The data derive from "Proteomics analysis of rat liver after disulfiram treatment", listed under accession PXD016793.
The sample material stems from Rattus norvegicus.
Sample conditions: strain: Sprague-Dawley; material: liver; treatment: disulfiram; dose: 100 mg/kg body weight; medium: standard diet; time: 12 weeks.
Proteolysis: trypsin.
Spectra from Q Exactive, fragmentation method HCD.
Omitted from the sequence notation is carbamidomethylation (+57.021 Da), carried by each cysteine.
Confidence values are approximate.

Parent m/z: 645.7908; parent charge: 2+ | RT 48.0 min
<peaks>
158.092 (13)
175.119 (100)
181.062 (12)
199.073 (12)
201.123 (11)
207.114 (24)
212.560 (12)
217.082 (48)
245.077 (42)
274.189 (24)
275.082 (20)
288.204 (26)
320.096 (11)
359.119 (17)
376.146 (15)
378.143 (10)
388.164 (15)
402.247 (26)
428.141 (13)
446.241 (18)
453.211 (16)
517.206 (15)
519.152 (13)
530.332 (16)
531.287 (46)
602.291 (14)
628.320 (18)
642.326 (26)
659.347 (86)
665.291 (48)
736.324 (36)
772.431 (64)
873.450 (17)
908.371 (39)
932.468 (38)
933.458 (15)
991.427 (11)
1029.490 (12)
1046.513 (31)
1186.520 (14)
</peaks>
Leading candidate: DENCLQEQVR
ID confidence: 99%
Mods: only the fixed ones
Molecular formula: C50H83N17O21S
Calculated monoisotopic mass: 1289.5670 Da
Share of listed intensity explained: 61%
Cleavages seen: 8 of 9
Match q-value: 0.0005
Protein: Fibrinogen-like protein 1 (Fgl1, Q5M8C6)
Location: 25-34
Precursor neutral mass: 1289.567 Da
Cleavage: one end was not made by the enzyme
Explained peaks: 175.119: y1 | 274.189: y2 | 402.247: y3 | 531.287: y4 | 659.347: y5 | 772.431: y6 | 932.468: y7 | 1046.513: y8 | 245.077: b2 | 359.119: b3 | 519.152: b4 | 158.092: y1-NH3 | 642.326: y5-NH3 | 1029.490: y8-NH3 | 217.082: a2 | 275.082: int NC | 388.164: int NCL | 517.206: int ENCL